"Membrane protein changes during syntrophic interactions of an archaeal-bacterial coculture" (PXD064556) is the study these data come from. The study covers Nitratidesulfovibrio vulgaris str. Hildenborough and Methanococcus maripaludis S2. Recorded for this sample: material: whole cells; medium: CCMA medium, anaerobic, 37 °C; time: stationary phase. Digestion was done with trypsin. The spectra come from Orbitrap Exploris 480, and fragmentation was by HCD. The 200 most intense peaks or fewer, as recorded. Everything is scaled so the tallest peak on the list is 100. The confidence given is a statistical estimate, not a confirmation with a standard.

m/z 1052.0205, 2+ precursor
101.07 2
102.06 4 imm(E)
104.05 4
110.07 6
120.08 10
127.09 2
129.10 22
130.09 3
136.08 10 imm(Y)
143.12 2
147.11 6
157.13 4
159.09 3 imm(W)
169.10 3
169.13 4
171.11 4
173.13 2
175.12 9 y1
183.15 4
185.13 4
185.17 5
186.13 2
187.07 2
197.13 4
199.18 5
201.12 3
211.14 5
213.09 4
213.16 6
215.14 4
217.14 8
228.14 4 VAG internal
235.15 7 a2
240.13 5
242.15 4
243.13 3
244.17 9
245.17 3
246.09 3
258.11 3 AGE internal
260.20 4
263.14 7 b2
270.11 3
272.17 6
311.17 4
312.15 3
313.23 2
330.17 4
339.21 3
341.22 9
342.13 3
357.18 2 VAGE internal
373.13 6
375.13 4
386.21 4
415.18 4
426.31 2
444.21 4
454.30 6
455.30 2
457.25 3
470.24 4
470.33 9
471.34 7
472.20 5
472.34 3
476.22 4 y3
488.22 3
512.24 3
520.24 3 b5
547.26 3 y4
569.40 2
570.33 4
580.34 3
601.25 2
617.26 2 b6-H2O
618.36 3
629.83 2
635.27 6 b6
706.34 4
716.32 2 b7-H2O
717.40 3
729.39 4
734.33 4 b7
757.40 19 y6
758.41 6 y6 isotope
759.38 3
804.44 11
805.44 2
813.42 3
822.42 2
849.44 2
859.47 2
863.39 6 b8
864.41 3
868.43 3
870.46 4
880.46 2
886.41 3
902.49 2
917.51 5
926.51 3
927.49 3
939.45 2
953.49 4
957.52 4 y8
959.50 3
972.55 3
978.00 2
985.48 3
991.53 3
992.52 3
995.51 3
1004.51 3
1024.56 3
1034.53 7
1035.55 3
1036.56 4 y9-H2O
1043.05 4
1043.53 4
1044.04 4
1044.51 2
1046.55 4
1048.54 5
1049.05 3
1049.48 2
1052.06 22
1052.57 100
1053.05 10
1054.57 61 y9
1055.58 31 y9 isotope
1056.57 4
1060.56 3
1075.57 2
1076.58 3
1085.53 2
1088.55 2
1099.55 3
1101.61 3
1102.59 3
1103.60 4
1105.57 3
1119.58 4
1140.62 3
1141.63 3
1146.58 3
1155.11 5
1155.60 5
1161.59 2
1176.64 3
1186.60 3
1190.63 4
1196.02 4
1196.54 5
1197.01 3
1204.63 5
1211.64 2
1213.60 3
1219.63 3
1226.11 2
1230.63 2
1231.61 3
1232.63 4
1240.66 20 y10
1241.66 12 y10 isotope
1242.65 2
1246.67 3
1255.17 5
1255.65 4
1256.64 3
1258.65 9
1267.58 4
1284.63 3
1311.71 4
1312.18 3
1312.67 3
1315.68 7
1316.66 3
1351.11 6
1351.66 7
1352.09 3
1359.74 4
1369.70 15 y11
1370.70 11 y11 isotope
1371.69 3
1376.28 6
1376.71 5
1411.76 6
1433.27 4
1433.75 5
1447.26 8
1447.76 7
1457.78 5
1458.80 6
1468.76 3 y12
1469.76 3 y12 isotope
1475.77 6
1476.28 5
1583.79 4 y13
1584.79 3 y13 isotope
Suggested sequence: YVAGEDVEWPSLPLAWDR, 0.99
PTMs: none
Elemental formula: C98H139N23O29
Calculated mass: 2102.0109 Da
Explained intensity: 26%
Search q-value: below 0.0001
Source protein: Methylated-DNA--protein-cysteine methyltransferase (DVU_0791, Q72DY8)
Position in protein: 52-69